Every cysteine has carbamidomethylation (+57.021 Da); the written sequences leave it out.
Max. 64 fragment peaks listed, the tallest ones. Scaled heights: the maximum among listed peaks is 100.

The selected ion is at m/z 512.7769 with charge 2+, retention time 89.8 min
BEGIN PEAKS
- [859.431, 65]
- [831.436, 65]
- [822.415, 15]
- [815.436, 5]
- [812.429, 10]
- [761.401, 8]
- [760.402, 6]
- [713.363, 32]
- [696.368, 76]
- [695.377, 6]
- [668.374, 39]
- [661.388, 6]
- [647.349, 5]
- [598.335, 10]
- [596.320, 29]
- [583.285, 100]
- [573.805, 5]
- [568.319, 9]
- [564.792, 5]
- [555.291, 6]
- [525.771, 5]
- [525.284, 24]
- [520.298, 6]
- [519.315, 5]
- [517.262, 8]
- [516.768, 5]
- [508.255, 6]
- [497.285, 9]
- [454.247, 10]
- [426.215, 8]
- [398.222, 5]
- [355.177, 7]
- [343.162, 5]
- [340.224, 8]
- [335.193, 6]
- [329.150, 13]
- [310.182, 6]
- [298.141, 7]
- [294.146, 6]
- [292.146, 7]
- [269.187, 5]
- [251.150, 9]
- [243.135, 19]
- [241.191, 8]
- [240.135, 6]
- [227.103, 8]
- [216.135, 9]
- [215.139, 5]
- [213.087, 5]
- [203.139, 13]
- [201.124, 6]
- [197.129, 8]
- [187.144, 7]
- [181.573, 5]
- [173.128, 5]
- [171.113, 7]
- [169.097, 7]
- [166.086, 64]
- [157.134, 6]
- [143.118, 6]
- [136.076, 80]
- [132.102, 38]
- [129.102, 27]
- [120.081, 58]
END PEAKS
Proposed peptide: APAWVAPEAL
Conf.: 90%
Mods: none
Chemical formula: C49H73N11O13
Mass error: +0.3 ppm
Matched intensity: 14%
Bond coverage: 7 of 9
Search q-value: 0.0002
From protein: Scaffold protein ILK (ILK, Q13418)
Location: 352-361
Measured neutral mass: 1023.539 Da
Stretches of unproven order: A1-P2, P7-E8
Fragment matches:
mz,ion
132.102,y1
596.320,b6
525.284,b5
822.415,b8
203.139,y2
497.285,a5
426.215,b4
169.097,b2
240.135,b3
398.222,a4

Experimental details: Sample source (organism): Homo sapiens. The proteins underwent chymotrypsin digestion. The spectra come from Orbitrap Eclipse, and fragmentation was by HCD.